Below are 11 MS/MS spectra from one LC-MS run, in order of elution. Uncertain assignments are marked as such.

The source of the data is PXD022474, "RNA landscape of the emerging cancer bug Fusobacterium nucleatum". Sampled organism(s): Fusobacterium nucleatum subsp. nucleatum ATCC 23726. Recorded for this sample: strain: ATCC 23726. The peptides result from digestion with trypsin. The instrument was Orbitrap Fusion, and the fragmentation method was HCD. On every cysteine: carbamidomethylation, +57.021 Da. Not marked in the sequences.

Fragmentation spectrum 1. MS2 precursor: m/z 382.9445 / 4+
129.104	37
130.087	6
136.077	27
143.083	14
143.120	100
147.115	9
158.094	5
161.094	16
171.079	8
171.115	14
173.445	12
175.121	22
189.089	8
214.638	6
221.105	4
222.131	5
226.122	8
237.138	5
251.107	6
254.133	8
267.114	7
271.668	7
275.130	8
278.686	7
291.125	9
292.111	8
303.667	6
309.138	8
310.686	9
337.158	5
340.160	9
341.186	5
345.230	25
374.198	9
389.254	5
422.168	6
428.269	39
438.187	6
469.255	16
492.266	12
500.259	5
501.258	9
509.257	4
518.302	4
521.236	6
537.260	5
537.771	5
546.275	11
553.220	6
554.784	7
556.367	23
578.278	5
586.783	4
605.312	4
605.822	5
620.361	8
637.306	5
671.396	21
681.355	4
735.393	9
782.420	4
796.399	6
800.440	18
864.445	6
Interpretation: VHHM[Oxidation]IVDYENKK
How sure: 90%
Peaks accounted for:
- y1-H2O, 129.104
- immonium Y, 136.077
- y1, 147.115
- b3, 374.198
- y1-NH3, 130.087
- b4, 521.236
- y6, 796.399
- y3, 389.254
- b2, 237.138
- y5++, 341.186
- y5, 681.355
- y4, 518.302
Likely co-fragmented peptide: GLSTGNHEDKM[Oxidation]GIR [z=4] - b2 171.115, y1 175.121, y3 345.230, y4 492.266, y5 620.361, y6 735.393

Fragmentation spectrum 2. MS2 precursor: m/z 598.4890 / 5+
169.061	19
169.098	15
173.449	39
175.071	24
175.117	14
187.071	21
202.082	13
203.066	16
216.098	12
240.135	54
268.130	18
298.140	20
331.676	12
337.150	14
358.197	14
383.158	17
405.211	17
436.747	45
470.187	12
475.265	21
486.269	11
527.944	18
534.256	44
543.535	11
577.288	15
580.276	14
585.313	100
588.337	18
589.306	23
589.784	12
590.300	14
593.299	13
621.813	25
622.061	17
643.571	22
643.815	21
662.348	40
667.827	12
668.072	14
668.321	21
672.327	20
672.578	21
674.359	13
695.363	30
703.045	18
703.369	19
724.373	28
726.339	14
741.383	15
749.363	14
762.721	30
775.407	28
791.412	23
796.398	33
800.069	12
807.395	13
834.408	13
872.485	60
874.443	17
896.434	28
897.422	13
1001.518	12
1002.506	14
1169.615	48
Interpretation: EGVDSNTDSPIRM[Oxidation]DSAKPAEPLKETER
How sure: 99%
Peaks accounted for:
- y10++, 585.313
- y7, 872.485
- y10, 1169.615
- y7++, 436.747
- y4, 534.256
- y5, 662.348
- y21+++, 796.398
- y20+++, 762.721
- y18+++, 695.363
- y19+++, 724.373
- int. DS-CO, 175.071
- b2, 187.071
- int. PAE, 298.140
- b2-H2O, 169.061
- b3-H2O, 268.130
- b4-H2O, 383.158
- y3, 405.211
- int. DS, 203.066
- int. PA, 169.098
- y9+++, 358.197
- y1, 175.117
- y22+++, 834.408
- int. SN, 202.082
- y8, 1001.518
- y5++, 331.676
- b5-H2O, 470.187
- int. NT, 216.098

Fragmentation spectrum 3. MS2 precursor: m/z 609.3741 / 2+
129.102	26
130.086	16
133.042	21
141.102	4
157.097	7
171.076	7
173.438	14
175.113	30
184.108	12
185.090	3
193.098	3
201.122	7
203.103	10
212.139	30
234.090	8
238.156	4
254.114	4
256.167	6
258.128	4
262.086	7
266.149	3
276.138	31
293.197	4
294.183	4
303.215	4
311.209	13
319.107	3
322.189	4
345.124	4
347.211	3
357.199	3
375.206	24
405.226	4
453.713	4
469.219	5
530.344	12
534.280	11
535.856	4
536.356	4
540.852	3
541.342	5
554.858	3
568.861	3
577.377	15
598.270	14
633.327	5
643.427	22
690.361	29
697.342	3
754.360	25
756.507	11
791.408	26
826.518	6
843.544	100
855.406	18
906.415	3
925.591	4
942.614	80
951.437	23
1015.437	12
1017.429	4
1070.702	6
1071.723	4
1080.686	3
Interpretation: M[Oxidation]KVSLLNLKR
How sure: 99%
Peaks accounted for:
- y7, 843.544
- y8, 942.614
- b2, 276.138
- b2-CH4SO, 212.139
- b3, 375.206
- y5, 643.427
- precursor-CH4SO++, 577.377
- b3-CH4SO, 311.209
- y4, 530.344
- y6, 756.507
- y9, 1070.702
- y7-NH3, 826.518
- y8-NH3, 925.591
- y2, 303.215
- y9++ isotope, 536.356
- y9++, 535.856
- b2-H2O, 258.128
- b3-H2O, 357.199
- a3, 347.211
Likely co-fragmented peptide: TTCTGVEM[Oxidation]FR [z=2] - b2 203.103, y2 322.189, y4 598.270, y6 754.360, y7 855.406, y8 1015.437

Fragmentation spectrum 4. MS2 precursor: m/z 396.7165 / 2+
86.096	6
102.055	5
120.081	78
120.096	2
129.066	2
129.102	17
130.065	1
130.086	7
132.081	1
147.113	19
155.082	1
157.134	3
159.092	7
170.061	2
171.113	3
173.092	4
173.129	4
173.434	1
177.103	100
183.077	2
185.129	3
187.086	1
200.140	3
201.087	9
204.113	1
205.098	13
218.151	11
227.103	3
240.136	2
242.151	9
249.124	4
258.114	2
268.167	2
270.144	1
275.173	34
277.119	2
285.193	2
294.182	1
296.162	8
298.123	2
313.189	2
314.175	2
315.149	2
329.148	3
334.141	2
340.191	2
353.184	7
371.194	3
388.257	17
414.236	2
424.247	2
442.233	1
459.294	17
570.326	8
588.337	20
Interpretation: GFEALGAK
How sure: 99%
Peaks accounted for:
- a2, 177.103
- immonium F, 120.081
- y3, 275.173
- y6, 588.337
- y1, 147.113
- y5, 459.294
- y1-H2O, 129.102
- y4, 388.257
- b2, 205.098
- y2, 218.151
- int. EA, 201.087
- int. ALG, 242.151
- y6-H2O, 570.326
- y1-NH3, 130.086
- immonium L/I, 86.096
- immonium E, 102.055
- int. FE-CO, 249.124
- int. EA-CO, 173.092
- int. AL, 185.129
- int. LG, 171.113
- int. EALG, 371.194
- int. AL-CO, 157.134
- y2-H2O, 200.140
- int. EA-H2O, 183.077
- int. ALGA, 313.189
- int. GA, 129.066
- int. FE, 277.119
- b3, 334.141
- b2-H2O, 187.086

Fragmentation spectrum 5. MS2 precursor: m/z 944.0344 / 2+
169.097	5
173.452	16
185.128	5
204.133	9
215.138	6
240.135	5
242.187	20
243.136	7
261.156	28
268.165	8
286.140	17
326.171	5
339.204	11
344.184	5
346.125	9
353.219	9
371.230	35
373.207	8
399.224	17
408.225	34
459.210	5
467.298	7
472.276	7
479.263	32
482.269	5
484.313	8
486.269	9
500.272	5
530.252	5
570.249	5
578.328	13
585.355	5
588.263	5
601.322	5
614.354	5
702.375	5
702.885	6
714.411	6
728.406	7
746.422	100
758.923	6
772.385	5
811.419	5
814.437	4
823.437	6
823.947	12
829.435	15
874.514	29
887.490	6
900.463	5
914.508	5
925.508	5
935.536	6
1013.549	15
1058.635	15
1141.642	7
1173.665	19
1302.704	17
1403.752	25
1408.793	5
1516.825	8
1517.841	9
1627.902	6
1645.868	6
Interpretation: LKELTEDLAKPAVAFGGK
How sure: 50%
Lower-ranked matches: LKELTEDIAKPAVAFGGK (50%)
Peaks accounted for, assuming the first:
- y8, 746.422
- b3, 371.230
- y4, 408.225
- y5, 479.263
- y9, 874.514
- y3, 261.156
- y14, 1403.752
- b2, 242.187
- y12, 1173.665
- y13, 1302.704
- y11, 1058.635
- b9, 1013.549
- b7, 829.435
- y6, 578.328
- int. PAVA, 339.204
- b3-H2O, 353.219
- y15 isotope, 1517.841
- y2, 204.133
- int. TED, 346.125
- int. PAVAF, 486.269
- b4, 484.313
- y15, 1516.825
- int. PAV, 268.165
- b10, 1141.642
- int. KELT, 472.276
- int. EL, 243.136
- precursor-NH3++, 935.536
- y16, 1645.868
- b6, 714.411
- y15++, 758.923
- y16++, 823.437
- y17++, 887.490
- int. LT, 215.138
- b5, 585.355
- int. PA, 169.097
- b7-H2O, 811.419
- y14++, 702.375
- int. LTED, 459.210
- int. ELT-H2O, 326.171
- b13, 1408.793
- int. ELT, 344.184
- int. LA, 185.128
- y16-H2O++, 814.437

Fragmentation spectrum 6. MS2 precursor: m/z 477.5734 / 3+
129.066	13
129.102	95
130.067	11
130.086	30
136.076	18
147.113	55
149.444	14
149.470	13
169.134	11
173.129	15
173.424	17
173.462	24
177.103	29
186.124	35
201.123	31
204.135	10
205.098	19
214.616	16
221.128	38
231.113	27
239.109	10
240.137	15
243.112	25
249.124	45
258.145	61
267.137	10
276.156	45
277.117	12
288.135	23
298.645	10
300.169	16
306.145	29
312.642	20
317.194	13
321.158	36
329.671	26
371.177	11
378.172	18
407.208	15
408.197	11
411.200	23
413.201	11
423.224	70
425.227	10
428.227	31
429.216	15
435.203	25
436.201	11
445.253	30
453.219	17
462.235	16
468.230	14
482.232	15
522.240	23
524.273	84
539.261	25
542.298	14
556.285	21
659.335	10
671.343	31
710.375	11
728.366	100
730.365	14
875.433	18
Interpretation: GKNQQFGFTFEK
How sure: 99%
Peaks accounted for:
- y6, 728.366
- y1-H2O, 129.102
- y4, 524.273
- y3, 423.224
- y2-H2O, 258.145
- y1, 147.113
- int. FT, 249.124
- y2, 276.156
- int. FT-CO, 221.128
- b2, 186.124
- b4, 428.227
- y5, 671.343
- y1-NH3, 130.086
- int. GFT, 306.145
- int. FG-CO, 177.103
- int. FT-H2O, 231.113
- b5-NH3, 539.261
- b4-NH3, 411.200
- int. GFT-H2O, 288.135
- b5, 556.285
- int. FG, 205.098
- y7, 875.433
- b3, 300.169
- b4++, 214.616
- y7-H2O++, 429.216
- int. FE, 277.117
- y2-NH3++, 130.067

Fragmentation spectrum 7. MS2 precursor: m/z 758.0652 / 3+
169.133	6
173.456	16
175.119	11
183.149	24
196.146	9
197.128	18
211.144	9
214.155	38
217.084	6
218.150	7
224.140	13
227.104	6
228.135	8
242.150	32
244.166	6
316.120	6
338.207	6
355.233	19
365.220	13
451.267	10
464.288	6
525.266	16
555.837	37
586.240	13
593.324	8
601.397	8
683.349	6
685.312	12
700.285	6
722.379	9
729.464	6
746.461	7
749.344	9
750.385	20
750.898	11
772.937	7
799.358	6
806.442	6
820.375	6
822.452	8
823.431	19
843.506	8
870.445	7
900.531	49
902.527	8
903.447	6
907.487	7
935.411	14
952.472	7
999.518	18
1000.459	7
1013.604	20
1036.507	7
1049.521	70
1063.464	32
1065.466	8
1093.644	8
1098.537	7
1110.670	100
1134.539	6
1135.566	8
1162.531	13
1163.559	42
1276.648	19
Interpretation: KACEM[Oxidation]LADAGVPLGNQTVLLR
How sure: 99%
Peaks accounted for:
- y10, 1110.670
- b20++, 1049.521
- y8, 900.531
- y10++, 555.837
- b10, 1063.464
- int. PL-CO, 183.149
- y9, 1013.604
- int. VP, 197.128
- b8, 935.411
- b11, 1162.531
- y1, 175.119
- int. PL, 211.144
- b6, 749.344
- y7, 843.506
- int. AGV, 228.135
- y10-NH3, 1093.644
- y5, 601.397
- b11-CH4SO, 1098.537
- int. VP-CO, 169.133
- b7, 820.375
- y6, 729.464
- a11, 1134.539

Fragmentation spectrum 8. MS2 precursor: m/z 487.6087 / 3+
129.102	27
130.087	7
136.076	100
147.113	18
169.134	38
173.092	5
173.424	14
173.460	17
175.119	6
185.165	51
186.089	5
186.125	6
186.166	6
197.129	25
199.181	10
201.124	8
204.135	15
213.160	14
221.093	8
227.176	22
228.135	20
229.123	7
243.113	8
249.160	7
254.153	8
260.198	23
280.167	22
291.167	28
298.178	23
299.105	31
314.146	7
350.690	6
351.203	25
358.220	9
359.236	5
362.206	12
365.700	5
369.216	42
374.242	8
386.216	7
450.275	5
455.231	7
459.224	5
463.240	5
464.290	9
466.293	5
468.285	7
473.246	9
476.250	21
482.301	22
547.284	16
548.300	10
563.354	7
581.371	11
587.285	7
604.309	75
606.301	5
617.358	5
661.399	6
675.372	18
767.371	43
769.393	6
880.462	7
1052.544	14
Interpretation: VLPVTAIYGANASGK
How sure: 99%
Peaks accounted for:
- immonium Y, 136.076
- y7, 604.309
- a2, 185.165
- y8, 767.371
- int. PVTA, 369.216
- int. PV-CO, 169.134
- y3, 291.167
- y1-H2O, 129.102
- int. PV, 197.129
- int. PVT, 298.178
- int. PVTAI, 482.301
- int. PVT-H2O, 280.167
- y5, 476.250
- y1, 147.113
- y6, 547.284
- y2, 204.135
- y11, 1052.544
- b2, 213.160
- y4, 362.206
- b6, 581.371
- int. VT, 201.124
- int. YG, 221.093
- int. GANA, 314.146
- y7-NH3, 587.285
- y9, 880.462
- y1-NH3, 130.087
- b6-H2O, 563.354
- y2-H2O, 186.125
- y5-NH3, 459.224
- int. AN, 186.089
- y4-NH3++, 173.092

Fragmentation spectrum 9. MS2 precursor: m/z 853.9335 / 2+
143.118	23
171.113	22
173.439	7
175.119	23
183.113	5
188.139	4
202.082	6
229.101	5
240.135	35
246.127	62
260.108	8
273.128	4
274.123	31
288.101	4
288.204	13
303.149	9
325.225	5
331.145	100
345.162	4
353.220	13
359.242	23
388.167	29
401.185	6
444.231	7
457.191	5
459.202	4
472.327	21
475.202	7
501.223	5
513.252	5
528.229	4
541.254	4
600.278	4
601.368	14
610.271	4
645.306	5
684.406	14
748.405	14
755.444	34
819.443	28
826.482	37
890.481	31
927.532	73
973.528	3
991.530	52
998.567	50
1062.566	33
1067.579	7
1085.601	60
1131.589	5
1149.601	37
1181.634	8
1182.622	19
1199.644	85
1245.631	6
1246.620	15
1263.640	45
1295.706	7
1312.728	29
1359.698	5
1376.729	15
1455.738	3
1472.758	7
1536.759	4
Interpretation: AVCLNSATAAM[Oxidation]ELALR
How sure: 99%
Peaks accounted for:
- b3, 331.145
- y12-CH4SO, 1199.644
- y9-CH4SO, 927.532
- int. CL-CO, 246.127
- y11-CH4SO, 1085.601
- y9, 991.530
- y10-CH4SO, 998.567
- y12, 1263.640
- y11, 1149.601
- y8-CH4SO, 826.482
- y7-CH4SO, 755.444
- y10, 1062.566
- y8, 890.481
- int. CL, 274.123
- y13-CH4SO, 1312.728
- int. CLN, 388.167
- y7, 819.443
- y1, 175.119
- a2, 143.118
- y3, 359.242
- b2, 171.113
- y4, 472.327
- y12-NH3, 1246.620
- y13, 1376.729
- y5, 601.368
- y6-CH4SO, 684.406
- y6, 748.405
- y2, 288.204
- a3, 303.149
- int. VC, 260.108
- y14-CH4SO, 1472.758
- int. CLNS, 475.202
- b4, 444.231
- y12-H2O, 1245.631
- int. NS, 202.082
- y11-H2O, 1131.589
- y13-NH3, 1359.698
- b6, 645.306
- y14, 1536.759
- y9-H2O, 973.528

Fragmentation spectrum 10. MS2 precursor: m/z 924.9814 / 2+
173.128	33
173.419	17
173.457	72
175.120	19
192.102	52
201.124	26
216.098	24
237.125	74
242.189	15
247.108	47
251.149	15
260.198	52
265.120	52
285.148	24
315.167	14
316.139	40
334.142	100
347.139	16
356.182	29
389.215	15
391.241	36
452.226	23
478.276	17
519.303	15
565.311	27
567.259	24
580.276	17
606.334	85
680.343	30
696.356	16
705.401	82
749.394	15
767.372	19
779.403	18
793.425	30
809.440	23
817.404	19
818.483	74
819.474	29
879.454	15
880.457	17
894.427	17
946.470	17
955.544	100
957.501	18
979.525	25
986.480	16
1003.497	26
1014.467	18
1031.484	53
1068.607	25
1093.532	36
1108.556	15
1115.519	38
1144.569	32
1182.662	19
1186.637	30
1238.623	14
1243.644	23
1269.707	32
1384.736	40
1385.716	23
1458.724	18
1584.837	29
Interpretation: YTSLDSNLHIVSQMLK
How sure: 99%
Peaks accounted for:
- b3-H2O, 334.142
- y8, 955.544
- y5, 606.334
- y6, 705.401
- a2, 237.125
- y7, 818.483
- b9, 1031.484
- y2, 260.198
- b2, 265.120
- b2-H2O, 247.108
- y12, 1384.736
- y3, 391.241
- int. SL-CO, 173.128
- y11, 1269.707
- b10, 1144.569
- y14, 1584.837
- int. SL, 201.124
- int. SQ, 216.098
- int. SNLH, 452.226
- b11, 1243.644
- y10, 1182.662
- b9-NH3, 1014.467
- b13, 1458.724
- b8, 894.427
- y8++, 478.276
- int. SQM, 347.139
- int. LH, 251.149
- y4, 519.303
- y2-H2O, 242.189
- int. SNL, 315.167

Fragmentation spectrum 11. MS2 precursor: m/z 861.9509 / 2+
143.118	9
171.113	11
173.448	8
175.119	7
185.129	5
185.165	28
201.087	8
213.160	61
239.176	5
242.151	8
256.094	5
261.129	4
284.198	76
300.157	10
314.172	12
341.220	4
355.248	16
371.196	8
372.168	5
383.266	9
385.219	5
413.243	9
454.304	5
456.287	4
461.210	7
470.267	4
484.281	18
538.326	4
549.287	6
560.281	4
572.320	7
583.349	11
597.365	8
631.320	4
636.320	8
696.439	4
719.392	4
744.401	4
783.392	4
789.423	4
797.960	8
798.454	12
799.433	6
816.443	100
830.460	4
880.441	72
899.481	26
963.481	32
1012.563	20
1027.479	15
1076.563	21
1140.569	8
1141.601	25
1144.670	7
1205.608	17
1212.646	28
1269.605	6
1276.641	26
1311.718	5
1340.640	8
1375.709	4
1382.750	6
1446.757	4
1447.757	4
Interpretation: VLAVAELM[Oxidation]PFSGGLM[Oxidation]R
How sure: 99%
Peaks accounted for:
- y8-CH4SO, 816.443
- b3, 284.198
- y8, 880.441
- b2, 213.160
- y9-CH4SO, 963.481
- a2, 185.165
- y12-CH4SO, 1276.641
- y10-CH4SO, 1076.563
- y11-CH4SO, 1205.608
- y9, 1027.479
- int. AEL, 314.172
- b6, 583.349
- int. VAE, 300.157
- b4, 383.266
- int. VAEL, 413.243
- int. AVA, 242.151
- int. AVAE, 371.196
- y12, 1340.640
- y10, 1140.569
- y6, 636.320
- y6-CH4SO, 572.320
- y1, 175.119
- int. AELM[Oxidation], 461.210
- y5, 549.287
- y11, 1269.605
- b5, 454.304
- b7, 696.439
- y14-CH4SO isotope, 1447.757
- y13-CH4SO, 1375.709
- y14-CH4SO, 1446.757
- y7, 783.392
- y7-CH4SO, 719.392